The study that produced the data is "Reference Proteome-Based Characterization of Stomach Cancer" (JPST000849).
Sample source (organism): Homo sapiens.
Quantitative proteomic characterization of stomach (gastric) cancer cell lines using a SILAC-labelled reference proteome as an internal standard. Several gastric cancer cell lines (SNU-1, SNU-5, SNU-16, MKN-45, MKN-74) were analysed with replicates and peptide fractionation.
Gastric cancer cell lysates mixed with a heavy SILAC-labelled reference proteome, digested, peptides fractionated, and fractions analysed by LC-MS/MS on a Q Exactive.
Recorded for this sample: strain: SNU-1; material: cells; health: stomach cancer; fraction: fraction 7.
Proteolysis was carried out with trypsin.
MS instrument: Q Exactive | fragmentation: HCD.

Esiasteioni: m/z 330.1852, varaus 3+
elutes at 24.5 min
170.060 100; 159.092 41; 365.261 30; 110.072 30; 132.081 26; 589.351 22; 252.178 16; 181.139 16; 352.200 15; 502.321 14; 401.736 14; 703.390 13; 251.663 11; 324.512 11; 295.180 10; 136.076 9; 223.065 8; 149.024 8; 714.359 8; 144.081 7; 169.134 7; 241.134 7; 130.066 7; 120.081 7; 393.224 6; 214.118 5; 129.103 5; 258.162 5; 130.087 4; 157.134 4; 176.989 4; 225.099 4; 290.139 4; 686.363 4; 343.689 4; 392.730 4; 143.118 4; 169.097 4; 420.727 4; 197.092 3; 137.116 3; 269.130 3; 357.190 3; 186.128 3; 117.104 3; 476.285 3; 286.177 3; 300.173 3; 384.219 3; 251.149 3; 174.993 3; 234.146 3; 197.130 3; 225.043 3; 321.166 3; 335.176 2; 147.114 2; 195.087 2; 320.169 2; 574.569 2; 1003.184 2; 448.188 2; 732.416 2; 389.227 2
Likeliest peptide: WVNSHLAR[Label:13C(6)]
Estimated confidence: 99%
Formula: C38[13C]6H67N15O11
Calculated monoisotopic mass: 987.5346 Da
Explained intensity: 49%
Interpreted peaks:
- imm(W), 159.092
- y3, 365.261
- imm(H), 110.072
- y5, 589.351
- y2, 252.178
- y1, 181.139
- y6^2+, 352.200
- y4, 502.321
- y7^2+, 401.736
- y6, 703.390
- y4^2+, 251.663
- p-17^3+, 324.512
- y5^2+, 295.180
- y7-17^2+, 393.224
- internal VN, 214.118
- a2, 258.162
- internal SH, 225.099
- y6-17, 686.363
- y6-17^2+, 343.689
- y7-18^2+, 392.730
- y5-18^2+, 286.177
- internal HL, 251.149